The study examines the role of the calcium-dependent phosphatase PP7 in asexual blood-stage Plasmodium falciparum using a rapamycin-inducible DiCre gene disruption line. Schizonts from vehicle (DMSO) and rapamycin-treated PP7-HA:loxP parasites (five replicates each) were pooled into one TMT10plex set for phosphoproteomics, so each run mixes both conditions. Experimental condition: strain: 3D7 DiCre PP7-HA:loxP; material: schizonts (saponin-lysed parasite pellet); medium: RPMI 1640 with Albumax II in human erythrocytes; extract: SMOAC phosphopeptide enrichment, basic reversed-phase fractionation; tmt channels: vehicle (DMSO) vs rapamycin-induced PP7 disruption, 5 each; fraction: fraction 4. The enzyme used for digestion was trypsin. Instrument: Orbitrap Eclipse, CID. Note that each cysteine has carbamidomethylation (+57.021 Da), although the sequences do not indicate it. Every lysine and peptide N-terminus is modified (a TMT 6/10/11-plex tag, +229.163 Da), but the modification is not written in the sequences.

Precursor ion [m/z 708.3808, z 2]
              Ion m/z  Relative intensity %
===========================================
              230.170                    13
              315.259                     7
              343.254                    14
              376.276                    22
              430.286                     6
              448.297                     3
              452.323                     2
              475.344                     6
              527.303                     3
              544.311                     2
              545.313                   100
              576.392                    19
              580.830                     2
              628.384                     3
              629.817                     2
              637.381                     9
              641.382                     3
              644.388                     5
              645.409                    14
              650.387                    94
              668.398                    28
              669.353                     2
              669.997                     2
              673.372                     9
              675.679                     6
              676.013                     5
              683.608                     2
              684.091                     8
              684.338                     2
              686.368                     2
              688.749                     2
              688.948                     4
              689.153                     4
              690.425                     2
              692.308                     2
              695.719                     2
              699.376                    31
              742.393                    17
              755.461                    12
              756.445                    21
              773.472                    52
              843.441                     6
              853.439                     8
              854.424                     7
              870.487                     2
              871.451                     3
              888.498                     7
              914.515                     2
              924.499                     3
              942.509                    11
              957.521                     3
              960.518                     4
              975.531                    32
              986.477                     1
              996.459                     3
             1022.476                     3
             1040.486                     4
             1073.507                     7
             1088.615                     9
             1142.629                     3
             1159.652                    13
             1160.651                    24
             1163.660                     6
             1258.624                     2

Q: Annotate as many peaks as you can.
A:
m/z 376.276: y1
m/z 475.344: y2
m/z 576.392: y3
m/z 871.451: y5
m/z 986.477: y6
m/z 1073.507: y7
m/z 343.254: b1
m/z 430.286: b2
m/z 545.313: b3
m/z 673.372: b4
m/z 1040.486: b7
m/z 645.409: y4-H3PO4
m/z 773.472: y5-H3PO4
m/z 853.439: y5-H2O
m/z 854.424: y5-NH3
m/z 888.498: y6-H3PO4
m/z 975.531: y7-H3PO4
m/z 527.303: b3-H2O
m/z 742.393: b5-H3PO4
m/z 843.441: b6-H3PO4
m/z 942.509: b7-H3PO4
m/z 1022.476: b7-H2O
m/z 315.259: a1
m/z 699.376: precursor-H2O^2+
m/z 230.170: cleaved tag

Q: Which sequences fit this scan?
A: ISDQS(ph)TVK (99%)

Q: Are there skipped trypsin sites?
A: None present.

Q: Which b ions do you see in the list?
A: b1, b2, b3, b4 and b7.

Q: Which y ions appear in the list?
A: y1, y2, y3, y5, y6 and y7.

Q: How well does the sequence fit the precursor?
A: The mass error is -0.3 ppm, as the calculated m/z is 708.3810.